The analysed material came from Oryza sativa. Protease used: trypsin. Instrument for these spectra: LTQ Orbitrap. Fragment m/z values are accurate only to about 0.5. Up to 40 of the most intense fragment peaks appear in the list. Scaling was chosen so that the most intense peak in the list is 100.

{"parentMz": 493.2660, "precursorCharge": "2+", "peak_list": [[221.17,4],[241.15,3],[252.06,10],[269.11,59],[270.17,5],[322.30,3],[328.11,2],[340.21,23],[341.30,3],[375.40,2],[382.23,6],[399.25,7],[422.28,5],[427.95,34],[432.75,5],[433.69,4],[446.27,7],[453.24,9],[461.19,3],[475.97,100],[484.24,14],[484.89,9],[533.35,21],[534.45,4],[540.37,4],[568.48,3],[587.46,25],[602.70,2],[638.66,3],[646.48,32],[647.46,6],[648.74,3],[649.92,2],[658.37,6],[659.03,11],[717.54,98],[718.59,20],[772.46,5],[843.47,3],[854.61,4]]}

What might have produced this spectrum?
MHALSASIR
ID confidence: 99%

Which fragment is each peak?
375.40 -> y3 | 446.27 -> y4 | 533.35 -> y5 | 646.48 -> y6 | 717.54 -> y7 | 854.61 -> y8 | 427.95 -> y8++ | 269.11 -> b2 | 340.21 -> b3 | 453.24 -> b4 | 540.37 -> b5 | 322.30 -> b3-H2O | 241.15 -> a2 | 484.24 -> precursor-H2O++ | 534.45 -> y5 M+1 | 647.46 -> y6 M+1 | 718.59 -> y7 M+1